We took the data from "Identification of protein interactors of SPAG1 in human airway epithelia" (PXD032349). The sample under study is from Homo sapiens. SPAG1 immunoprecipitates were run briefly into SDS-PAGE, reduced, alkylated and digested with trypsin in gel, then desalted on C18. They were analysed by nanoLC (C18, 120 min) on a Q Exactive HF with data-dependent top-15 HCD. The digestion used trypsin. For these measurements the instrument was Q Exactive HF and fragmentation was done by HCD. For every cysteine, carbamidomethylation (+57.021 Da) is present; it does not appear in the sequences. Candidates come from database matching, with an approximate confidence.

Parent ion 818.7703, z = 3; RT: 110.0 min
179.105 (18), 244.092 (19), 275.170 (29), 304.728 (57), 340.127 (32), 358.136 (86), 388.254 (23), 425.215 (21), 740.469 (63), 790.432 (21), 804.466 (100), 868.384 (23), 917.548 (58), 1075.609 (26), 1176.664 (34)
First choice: ENNIFYSPISITSALGM(ox)VLLGAK - highly likely
Chemical formula: C111H180N26O34S
Calculated monoisotopic mass: 2453.2876 Da
Error: +0.6 ppm
Intensity explained: 81%
Backbone bonds with an ion: 9 of 22
Observed mass: 2453.289 Da
Annotation:
* 244.092 = b2
* 275.170 = y3
* 340.127 = b3-H2O
* 358.136 = b3
* 388.254 = y4
* 740.469 = y8-CH4SO
* 804.466 = y8
* 868.384 = b7
* 917.548 = y9
* 1075.609 = y11
* 1176.664 = y12